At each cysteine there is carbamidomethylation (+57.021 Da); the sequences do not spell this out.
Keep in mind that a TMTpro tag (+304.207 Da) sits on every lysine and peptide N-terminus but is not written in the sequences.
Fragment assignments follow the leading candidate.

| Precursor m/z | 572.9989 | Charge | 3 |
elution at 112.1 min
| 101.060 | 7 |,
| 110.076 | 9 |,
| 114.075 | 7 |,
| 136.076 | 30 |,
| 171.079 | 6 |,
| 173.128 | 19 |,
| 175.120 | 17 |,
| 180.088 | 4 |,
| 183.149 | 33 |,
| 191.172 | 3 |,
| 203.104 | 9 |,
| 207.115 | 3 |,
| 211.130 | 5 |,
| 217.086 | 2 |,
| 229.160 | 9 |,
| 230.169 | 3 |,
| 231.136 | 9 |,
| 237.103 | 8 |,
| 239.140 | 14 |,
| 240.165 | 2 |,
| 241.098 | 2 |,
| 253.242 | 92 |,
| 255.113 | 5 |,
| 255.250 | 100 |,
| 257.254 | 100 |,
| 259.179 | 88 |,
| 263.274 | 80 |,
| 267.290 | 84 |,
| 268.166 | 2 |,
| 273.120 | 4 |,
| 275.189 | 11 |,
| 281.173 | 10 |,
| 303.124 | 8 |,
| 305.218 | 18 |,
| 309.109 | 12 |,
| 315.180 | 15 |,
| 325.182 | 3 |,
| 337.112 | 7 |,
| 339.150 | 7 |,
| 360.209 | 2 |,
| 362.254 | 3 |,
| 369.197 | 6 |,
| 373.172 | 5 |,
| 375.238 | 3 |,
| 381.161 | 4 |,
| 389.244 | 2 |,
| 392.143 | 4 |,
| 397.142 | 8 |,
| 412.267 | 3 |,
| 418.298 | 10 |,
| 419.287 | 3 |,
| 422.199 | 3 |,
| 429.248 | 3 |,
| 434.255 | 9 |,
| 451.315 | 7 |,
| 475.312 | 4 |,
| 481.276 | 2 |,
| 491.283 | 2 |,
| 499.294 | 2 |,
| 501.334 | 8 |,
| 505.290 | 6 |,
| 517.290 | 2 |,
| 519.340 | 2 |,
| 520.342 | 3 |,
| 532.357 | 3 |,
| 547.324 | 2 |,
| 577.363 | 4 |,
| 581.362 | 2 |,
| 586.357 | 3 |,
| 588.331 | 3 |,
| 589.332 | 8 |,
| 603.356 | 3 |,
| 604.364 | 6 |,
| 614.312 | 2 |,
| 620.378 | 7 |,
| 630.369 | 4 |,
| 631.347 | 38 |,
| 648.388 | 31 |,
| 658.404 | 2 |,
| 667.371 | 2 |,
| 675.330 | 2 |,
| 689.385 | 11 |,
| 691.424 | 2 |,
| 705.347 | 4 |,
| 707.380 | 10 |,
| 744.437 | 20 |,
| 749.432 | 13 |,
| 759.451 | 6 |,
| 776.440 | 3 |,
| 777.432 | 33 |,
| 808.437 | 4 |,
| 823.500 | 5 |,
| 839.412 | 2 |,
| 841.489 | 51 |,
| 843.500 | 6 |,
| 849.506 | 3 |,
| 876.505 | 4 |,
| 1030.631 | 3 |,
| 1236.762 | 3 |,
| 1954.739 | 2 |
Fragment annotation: 175.120 -> y1 +R, 631.347 -> y6, 744.437 -> y7 +L, 841.489 -> y8 +P, 418.298 -> b1 +L, 648.388 -> b3 +TE, 777.432 -> b4 +E, 876.505 -> b5 +V, 429.248 -> y4-NH3, 501.334 -> b2-H2O, 749.432 -> a4
Match: LTEEVPLGQSIAR
Probability correct: 99%
Modified residues: only the fixed ones
Molecular formula: C69[13C]7H130N18[15N]2O24
Precursor error: +0.4 ppm
Intensity explained: 18%
Cleavages seen: 7 of 12
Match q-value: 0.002
Taxon: Cricetulus griseus
Neutral mass: 1715.975 Da
Residues the ladder does not order: T2-E3, G8-A12

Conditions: Species of origin: Cricetulus griseus. Sample conditions: run type: fraction series; strain: CHO-K1 GS; material: cells; extract: tryptic peptides, high pH reversed-phase fraction; fraction: fraction 2. Peptides were produced with trypsin as the protease. The instrument used was timsTOF Pro.